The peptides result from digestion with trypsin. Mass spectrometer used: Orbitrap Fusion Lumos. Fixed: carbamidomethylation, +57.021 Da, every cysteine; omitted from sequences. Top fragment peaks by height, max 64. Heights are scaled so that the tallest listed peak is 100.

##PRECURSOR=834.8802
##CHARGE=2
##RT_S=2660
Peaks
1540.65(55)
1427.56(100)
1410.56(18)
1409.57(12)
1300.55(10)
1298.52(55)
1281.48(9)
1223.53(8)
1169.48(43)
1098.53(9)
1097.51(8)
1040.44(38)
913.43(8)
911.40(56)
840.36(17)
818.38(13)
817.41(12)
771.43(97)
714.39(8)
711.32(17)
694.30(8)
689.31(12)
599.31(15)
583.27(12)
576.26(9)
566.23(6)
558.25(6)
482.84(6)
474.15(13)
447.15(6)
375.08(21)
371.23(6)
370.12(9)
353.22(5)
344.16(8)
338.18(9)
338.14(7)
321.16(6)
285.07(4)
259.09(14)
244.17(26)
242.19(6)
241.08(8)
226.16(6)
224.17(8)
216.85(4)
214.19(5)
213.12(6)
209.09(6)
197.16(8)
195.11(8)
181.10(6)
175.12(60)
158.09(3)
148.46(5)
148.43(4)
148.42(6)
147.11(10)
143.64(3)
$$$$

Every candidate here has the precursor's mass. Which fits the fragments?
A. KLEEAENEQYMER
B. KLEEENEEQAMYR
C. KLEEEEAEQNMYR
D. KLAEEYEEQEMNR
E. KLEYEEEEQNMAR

Final answer: C, KLEEEEAEQNMYR. In terms of matched b and y ions, the counts are 7 for A, 9 for B, 13 for C, 4 for D and 6 for E.

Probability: 0.99
Marked peaks:
| m/z | ion |
|---|---|
| 1427.56 | y11 |
| 175.12 | y1 |
| 911.40 | y7 |
| 1298.52 | y10 |
| 1540.65 | y12 |
| 1169.48 | y9 |
| 1040.44 | y8 |
| 1410.56 | y11-NH3 |
| 711.32 | y5 |
| 840.36 | y6 |
| 259.09 | int EE |
| 1409.57 | y11-H2O |
| 583.27 | y4 |
| 1281.48 | y10-NH3 |
| 338.18 | y2 |
| 241.08 | int EE-H2O |
| 694.30 | y5-NH3 |
| 224.17 | b2-H2O |
| 321.16 | y2-NH3 |
| 371.23 | b3 |
| 242.19 | b2 |
| 566.23 | y4-NH3 |
| 353.22 | b3-H2O |
| 214.19 | a2 |
| 158.09 | y1-NH3 |